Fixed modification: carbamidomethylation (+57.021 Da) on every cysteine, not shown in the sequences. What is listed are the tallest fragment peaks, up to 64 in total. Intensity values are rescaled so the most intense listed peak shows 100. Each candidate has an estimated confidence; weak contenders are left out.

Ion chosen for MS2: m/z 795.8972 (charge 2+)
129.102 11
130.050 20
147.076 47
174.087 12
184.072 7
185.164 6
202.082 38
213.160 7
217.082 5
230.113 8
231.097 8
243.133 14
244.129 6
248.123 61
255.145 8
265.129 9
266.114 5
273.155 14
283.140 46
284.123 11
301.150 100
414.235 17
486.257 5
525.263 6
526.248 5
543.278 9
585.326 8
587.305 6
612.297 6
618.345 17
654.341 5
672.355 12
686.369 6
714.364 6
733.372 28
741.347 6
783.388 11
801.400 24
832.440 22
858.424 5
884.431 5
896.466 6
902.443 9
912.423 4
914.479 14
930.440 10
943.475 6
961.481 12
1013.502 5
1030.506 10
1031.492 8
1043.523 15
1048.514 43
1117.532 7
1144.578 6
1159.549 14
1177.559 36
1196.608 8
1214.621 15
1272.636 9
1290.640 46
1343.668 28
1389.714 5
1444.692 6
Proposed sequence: NSVLESEVDKLETQ
Assignment confidence: 99%
Chemical formula: C66H111N17O28
Share of listed intensity explained: 80%
Cleavages seen: 11 of 13
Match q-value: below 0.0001
Source protein: Tropomyosin (SMACR_07536, A0A8S9A0W7)
Termini: one end was not made by the enzyme
Fragment assignments: {"130.050": "y_1-NH3", "147.076": "y_1", "174.087": "a_2", "184.072": "b_2-H2O", "185.164": "int(VL-CO)", "202.082": "b_2", "213.160": "int(VL)", "217.082": "int(ES)", "230.113": "y_2-H2O", "231.097": "y_2-NH3", "243.133": "int(LE)", "244.129": "int(DK)", "248.123": "y_2", "273.155": "a_3", "283.140": "b_3-H2O", "284.123": "b_3-NH3", "301.150": "b_3", "414.235": "b_4", "486.257": "int(DKLE)", "525.263": "b_5-H2O", "526.248": "b_5-NH3", "543.278": "b_5", "612.297": "b_6-H2O", "618.345": "y_5", "733.372": "y_6", "741.347": "b_7-H2O", "832.440": "y_7", "858.424": "b_8", "943.475": "y_8-H2O", "961.481": "y_8", "1030.506": "y_9-H2O", "1031.492": "y_9-NH3", "1048.514": "y_9", "1159.549": "y_10-H2O", "1177.559": "y_10", "1196.608": "b_11-H2O", "1214.621": "b_11", "1272.636": "y_11-H2O", "1290.640": "y_11", "1343.668": "b_12", "1389.714": "y_12"}

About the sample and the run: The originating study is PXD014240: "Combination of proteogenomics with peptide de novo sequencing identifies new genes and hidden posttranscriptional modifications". Source species: Sordaria macrospora. Sample details: strain: R19027 (wild type); genotype: wild type; genome: PRJNA391581; material: mycelium; time: 7 days; medium: BMM liquid medium; method: trypsin digestion, pH 8. Proteolysis: trypsin.